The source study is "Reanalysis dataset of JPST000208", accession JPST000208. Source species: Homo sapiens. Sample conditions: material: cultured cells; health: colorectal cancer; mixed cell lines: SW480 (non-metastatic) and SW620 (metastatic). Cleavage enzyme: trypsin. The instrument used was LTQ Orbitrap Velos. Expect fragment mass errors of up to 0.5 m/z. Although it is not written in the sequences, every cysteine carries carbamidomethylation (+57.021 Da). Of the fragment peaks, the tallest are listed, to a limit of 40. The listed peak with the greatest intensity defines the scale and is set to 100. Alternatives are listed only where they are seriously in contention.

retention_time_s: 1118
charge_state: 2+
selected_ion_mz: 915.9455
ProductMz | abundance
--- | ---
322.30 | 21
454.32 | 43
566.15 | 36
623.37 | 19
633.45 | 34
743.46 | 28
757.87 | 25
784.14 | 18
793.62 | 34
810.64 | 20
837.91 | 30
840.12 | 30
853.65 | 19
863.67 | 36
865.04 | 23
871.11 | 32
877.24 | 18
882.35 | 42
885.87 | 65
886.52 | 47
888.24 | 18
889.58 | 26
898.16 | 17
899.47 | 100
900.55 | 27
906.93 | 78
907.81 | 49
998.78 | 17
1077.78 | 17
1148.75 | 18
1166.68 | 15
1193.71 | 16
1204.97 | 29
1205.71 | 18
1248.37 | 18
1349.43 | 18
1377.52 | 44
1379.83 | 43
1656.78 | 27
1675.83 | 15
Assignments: y4 454.32 | y6 +CE 743.46 | y7 +R 899.47 | y11^2 633.45 | b3 +IAH 322.30 | b5 +IM 566.15 | b6 +G 623.37 | b12 1377.52 | b13^2 +H 757.87 | b14^2 +A 793.62 | b15 +A 1656.78 | p-H2O^2 906.93 | y7 13C 900.55
Top candidate: IAHIMGPPDRCEHAAR
P(correct): 99%
Modifications: only the fixed ones
Molecular formula: C76H123N27O22S2
Calculated mass: 1829.8777 Da
Bonds covered: 9 of 15
From protein: Far upstream element-binding protein 2 (KHSRP, Q92945)
Protein positions: 369-384